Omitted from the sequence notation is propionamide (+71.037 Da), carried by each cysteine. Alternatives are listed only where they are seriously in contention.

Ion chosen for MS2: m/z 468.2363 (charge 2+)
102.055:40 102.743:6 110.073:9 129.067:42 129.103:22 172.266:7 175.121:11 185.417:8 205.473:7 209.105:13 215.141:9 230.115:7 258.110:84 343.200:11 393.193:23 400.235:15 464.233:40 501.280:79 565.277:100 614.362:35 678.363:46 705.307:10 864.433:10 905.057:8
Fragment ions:
464.233 y4
102.055 imm E
175.121 y1
343.200 b3
215.141 b2
Peptide matches:
* TLQESAMR, probability 90%
Modifications: none
Calculated mass: 934.4542 Da
Error: +4.1 ppm
Intensity explained: 17%
From protein: Trk system potassium uptake protein TrkA (SAMN02745219_01385, A0A1M6F708)
Measured neutral mass: 934.458 Da

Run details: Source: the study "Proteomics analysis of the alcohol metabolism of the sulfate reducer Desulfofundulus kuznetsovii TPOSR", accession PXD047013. Sample origin: Desulfofundulus sp. TPOSR. Experimental condition: strain: TPOSR (DSM 110707); genome: GCF_011393055.1; material: cells; treatment: lactate (20 mM) as electron donor; time: mid-exponential phase. Digested with trypsin. Recorded with HCD fragmentation (instrument: Orbitrap Exploris 480).